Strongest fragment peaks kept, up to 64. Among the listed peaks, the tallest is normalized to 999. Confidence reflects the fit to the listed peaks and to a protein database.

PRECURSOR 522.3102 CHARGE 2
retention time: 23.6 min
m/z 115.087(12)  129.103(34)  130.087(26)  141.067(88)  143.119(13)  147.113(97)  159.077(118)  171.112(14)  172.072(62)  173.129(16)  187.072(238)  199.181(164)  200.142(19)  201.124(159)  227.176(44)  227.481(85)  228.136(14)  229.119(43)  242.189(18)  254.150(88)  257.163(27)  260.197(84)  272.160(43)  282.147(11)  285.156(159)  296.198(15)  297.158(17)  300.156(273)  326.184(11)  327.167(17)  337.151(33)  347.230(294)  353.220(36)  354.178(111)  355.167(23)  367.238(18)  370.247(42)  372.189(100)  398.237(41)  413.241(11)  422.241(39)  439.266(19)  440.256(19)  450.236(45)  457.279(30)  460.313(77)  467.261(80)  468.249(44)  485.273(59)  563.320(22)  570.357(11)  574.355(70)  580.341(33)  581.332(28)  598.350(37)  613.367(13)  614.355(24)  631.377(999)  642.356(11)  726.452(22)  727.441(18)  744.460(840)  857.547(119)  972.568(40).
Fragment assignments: y(6) = 631.377, y(7) = 744.460, y(3) = 347.230, b(3) = 300.156, b(2) = 187.072, int(IL-CO) = 199.181, int(LGN) = 285.156, int(IS) = 201.124, y(8) = 857.547, a(2) = 159.077, int(GNIS) = 372.189, y(1) = 147.113, y(2) = 260.197, y(4) = 460.313, y(5) = 574.355, int(GN) = 172.072, int(IL) = 227.176, int(DI) = 229.119, a(3) = 272.160, int(ILGN) = 398.237, y(9) = 972.568, y(1)-H2O = 129.103, y(1)-NH3 = 130.087, y(6)-NH3 = 614.355, y(7)-H2O = 726.452, y(7)-NH3 = 727.441, y(2)-H2O = 242.189, int(IS-CO) = 173.129, int(NI) = 228.136, int(LG) = 171.112, y(6)-H2O = 613.367, int(LG-CO) = 143.119, b(4) = 413.241, b(3)-H2O = 282.147
Likeliest peptide: ADILGNISLK (99%)
Calculated monoisotopic mass: 1042.6023 Da
Precursor mass error: +3.4 ppm
Bonds covered: 9 of 9
Precursor neutral mass: 1042.606 Da

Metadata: Proteins were subjected to digestion with trypsin. Acquisition details: instrument Q Exactive HF, fragmentation HCD.